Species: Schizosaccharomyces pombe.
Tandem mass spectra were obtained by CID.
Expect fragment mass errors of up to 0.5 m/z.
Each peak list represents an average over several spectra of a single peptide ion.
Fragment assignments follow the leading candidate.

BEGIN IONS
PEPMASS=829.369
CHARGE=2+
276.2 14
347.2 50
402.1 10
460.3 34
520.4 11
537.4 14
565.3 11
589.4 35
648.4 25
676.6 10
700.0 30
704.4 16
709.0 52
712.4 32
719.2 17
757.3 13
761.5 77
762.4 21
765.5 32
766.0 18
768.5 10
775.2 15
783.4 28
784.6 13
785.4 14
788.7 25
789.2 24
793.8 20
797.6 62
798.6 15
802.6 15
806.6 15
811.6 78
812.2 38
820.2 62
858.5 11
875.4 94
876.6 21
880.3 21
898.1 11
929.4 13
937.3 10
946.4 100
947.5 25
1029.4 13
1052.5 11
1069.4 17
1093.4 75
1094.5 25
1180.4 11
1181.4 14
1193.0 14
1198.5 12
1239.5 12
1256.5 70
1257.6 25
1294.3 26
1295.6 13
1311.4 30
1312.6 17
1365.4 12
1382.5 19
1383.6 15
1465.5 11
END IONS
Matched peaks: 276.2 is y2; 347.2 is y3; 460.3 is y4; 589.4 is y5; 704.4 is y6; 761.5 is y7; 875.4 is y8; 946.4 is y9; 1093.4 is y10; 1256.5 is y11; 709.0 is y12 2+; 765.5 is y13 2+; 793.8 is y14 2+; 402.1 is b4; 565.3 is b5; 712.4 is b6; 783.4 is b7; 1069.4 is b10; 1198.5 is b11; 1311.4 is b12; 1382.5 is b13; 929.4 is y9-NH3; 1239.5 is y11-NH3; 880.3 is b8-NH3; 937.3 is b9-NH3; 1052.5 is b10-NH3; 1180.4 is b11-H2O; 1181.4 is b11-NH3; 1365.4 is b13-NH3; 1465.5 is b14-H2O; 820.2 is precursor-H2O 2+; 762.4 is y7 isotope; 784.6 is b7 isotope; 876.6 is y8 isotope; 947.5 is y9 isotope; 1094.5 is y10 isotope; 1257.6 is y11 isotope; 1312.6 is b12 isotope; 1383.6 is b13 isotope
Call: AGLC[Carbamidomethyl]YM[Oxidation]ANGDEIATR (99%)
Elemental formula: C67H108N20O25S2
Bond coverage: 13 of 14
Organism: Schizosaccharomyces pombe